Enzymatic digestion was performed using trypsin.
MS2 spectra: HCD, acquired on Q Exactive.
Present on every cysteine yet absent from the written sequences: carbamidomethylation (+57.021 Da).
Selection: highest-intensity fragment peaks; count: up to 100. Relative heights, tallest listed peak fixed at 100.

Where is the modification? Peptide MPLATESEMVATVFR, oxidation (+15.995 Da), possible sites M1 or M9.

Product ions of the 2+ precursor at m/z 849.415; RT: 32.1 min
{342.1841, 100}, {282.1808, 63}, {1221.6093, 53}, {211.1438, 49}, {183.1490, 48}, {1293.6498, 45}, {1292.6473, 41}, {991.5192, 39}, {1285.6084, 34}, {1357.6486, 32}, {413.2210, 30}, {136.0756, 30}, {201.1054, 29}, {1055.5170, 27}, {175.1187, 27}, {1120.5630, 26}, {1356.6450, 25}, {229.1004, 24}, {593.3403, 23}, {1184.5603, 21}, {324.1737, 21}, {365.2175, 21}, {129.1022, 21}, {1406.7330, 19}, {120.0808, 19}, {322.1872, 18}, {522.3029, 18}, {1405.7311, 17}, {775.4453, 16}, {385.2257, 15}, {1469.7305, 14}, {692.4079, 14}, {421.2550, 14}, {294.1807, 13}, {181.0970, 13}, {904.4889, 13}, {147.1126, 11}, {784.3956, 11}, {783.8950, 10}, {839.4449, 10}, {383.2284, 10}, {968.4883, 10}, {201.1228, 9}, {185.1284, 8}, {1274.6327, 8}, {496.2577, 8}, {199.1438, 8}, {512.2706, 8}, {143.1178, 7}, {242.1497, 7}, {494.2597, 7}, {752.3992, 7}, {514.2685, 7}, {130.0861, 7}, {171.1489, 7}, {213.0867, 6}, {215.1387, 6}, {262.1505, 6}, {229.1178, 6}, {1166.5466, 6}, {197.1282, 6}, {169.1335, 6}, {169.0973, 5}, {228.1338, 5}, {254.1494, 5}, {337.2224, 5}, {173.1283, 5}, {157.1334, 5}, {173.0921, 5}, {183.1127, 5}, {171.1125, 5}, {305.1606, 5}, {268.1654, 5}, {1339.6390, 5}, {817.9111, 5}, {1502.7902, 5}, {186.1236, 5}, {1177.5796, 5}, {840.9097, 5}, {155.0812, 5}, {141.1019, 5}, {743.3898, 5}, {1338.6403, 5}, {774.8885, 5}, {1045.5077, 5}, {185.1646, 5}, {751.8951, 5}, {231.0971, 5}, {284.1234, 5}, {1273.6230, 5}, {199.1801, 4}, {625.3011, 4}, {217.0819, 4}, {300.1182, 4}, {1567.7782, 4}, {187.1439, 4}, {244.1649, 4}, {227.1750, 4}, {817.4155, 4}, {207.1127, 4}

Modification at M9 explains b3 at 342.1841, b4 at 413.2210 and y11 at 1285.6084; modification at M1 does not. Site assignment: M9 (MPLATESEM[+15.9949]VATVFR).

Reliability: 99%
Interpreted peaks:
ion	m/z
y1	175.1187
y2	322.1872
y3	421.2550
y4	522.3029
y5	593.3403
y6	692.4079
y7	839.4449
y8	968.4883
y9	1055.5170
y10	1184.5603
y11	1285.6084
y12	1356.6450
y13	1469.7305
y14²⁺	783.8950
b2	229.1004
b3	342.1841
b4	413.2210
b5	514.2685
y2-NH3	305.1606
y7-CH4SO	775.4453
y8-CH4SO	904.4889
y9-CH4SO	991.5192
y10-CH4SO	1120.5630
y10-H2O	1166.5466
y11-CH4SO	1221.6093
y12-CH4SO	1292.6473
y12-H2O	1338.6403
y13-CH4SO	1405.7311
y14-CH4SO	1502.7902
y14-CH4SO²⁺	751.8951
y14-H2O²⁺	774.8885
b3-H2O	324.1737
b5-H2O	496.2577
b6-H2O	625.3011
a2	201.1054
a4	385.2257
parent-CH4SO²⁺	817.4155
PLA internal	282.1808
PLAT internal	383.2284
PLATE internal	512.2706
Imm-F	120.0808
y14-CH4SO²⁺ 13C	752.3992
y14²⁺ 13C	784.3956
parent-CH4SO²⁺ 13C	817.9111
y12-CH4SO 13C	1293.6498
y12-H2O 13C	1339.6390
y12 13C	1357.6486
y13-CH4SO 13C	1406.7330